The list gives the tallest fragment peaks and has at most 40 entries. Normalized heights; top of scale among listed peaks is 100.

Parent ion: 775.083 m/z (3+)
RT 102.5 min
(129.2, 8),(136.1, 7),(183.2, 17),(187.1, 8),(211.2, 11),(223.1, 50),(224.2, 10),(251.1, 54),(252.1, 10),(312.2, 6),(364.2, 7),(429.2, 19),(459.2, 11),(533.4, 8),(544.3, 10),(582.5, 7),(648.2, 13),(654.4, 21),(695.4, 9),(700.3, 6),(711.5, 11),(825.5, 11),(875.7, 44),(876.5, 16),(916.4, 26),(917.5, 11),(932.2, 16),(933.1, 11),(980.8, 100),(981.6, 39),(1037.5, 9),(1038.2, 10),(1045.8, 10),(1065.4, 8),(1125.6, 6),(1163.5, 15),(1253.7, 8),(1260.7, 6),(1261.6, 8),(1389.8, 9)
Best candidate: SYLPLTFIQTDKPLYNPGQK - probable, 90%
Modified residues: none; Elemental formula: C109H167N25O31; Theoretical neutral mass: 2322.2260 Da; Bond coverage: 7 of 19; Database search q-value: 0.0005; Protein: Uncharacterized protein LOC100101650 precursor (a2m3b, F1QIP9); Protein positions: 141-160; Species: Danio rerio; Stretches of unproven order: S1-Y2, T6-Q9, T10-K12, P13-N16, P17-K20
Peak annotations: 980.8: y17^2+, 251.1: b2, 223.1: a2, 875.7: y15^2+, 916.4: y8, 654.4: y17^3+, 429.2: y4, 932.2: y16^2+, 648.2: y17-H2O^3+, 459.2: y8^2+ or b8-H2O^2+, 1389.8: b12-H2O, 1037.5: y18^2+, 129.2: y1-H2O or y2-H2O^2+, 1261.6: b11-H2O, 136.1: immonium Y, 364.2: b3, 1260.7: y11

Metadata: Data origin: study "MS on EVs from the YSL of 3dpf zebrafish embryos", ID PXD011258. The sample was prepared from Danio rerio. Sample details: material: extracellular vesicles. Proteolysis was carried out with trypsin. Fragmentation: HCD; instrument: LTQ Orbitrap. Fragment masses are of low resolution, good to about 0.5 m/z.